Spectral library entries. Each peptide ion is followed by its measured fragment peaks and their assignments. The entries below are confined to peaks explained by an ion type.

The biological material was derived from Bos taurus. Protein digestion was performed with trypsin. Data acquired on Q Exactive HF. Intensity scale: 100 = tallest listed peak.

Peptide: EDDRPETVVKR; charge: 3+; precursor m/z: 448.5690
402.283: 100 "y3"
175.119: 75 "y1"
442.565: 74 "precursor-H2O^3"
498.193: 60 "b4-H2O"
501.348: 35 "y4"
102.055: 35 "a1"
550.316: 32 "y9^2"
607.828: 30 "y10^2"
303.214: 30 "y2"
825.332: 28 "b7-H2O"
724.290: 25 "b6-H2O"
251.179: 22 "y4^2"
602.394: 21 "y5"
158.091: 21 "y1-NH3"
201.646: 14 "y3^2"
Confidence in the match: very strong